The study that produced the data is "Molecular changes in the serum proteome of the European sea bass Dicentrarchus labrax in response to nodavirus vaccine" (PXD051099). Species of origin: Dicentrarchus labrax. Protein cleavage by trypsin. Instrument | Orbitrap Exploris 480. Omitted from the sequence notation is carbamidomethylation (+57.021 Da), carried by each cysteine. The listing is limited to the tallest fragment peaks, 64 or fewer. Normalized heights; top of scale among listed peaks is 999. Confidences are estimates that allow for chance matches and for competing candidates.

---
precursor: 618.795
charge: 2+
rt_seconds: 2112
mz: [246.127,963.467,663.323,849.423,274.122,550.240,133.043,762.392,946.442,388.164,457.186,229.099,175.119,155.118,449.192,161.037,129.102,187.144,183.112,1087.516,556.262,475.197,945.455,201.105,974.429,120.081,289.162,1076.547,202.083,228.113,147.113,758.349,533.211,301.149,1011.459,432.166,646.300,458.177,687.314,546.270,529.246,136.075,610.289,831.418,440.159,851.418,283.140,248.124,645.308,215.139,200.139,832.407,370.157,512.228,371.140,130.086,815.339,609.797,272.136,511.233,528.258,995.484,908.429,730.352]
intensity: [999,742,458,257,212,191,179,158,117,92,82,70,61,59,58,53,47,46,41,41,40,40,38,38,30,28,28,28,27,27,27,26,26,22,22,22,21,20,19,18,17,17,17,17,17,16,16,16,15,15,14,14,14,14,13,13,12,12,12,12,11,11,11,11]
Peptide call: CINSVLTCNR [99%]
Modified residues: only the fixed ones; Formula: C48H85N17O17S2; Share of listed intensity explained: 83%; Bond coverage: 9 of 9; Source protein: Complement component 6, duplicate 2 (LOC127370008, A0A8C4NZE6); Location: 247-256; Organism: Dicentrarchus labrax
Labelled peaks: a1 at 133.043; y1 at 175.119; int. LT-CO at 187.144; int. NS at 202.083; int. LT at 215.139; a2 at 246.127; y2-NH3 at 272.136; b2 at 274.122; int. NSV-H2O at 283.140; y2 at 289.162; int. NSV at 301.149; b3-H2O at 370.157; b3-NH3 at 371.140; b3 at 388.164; y3-NH3 at 432.166; y3 at 449.192; b4-H2O at 457.186; b4 at 475.197; y4-NH3 at 533.211; y4 at 550.240; y5-H2O at 645.308; y5-NH3 at 646.300; y5 at 663.323; y6 at 762.392; y7-H2O at 831.418; y7 at 849.423; y8-H2O at 945.455; y8-NH3 at 946.442; y8 at 963.467; y9 at 1076.547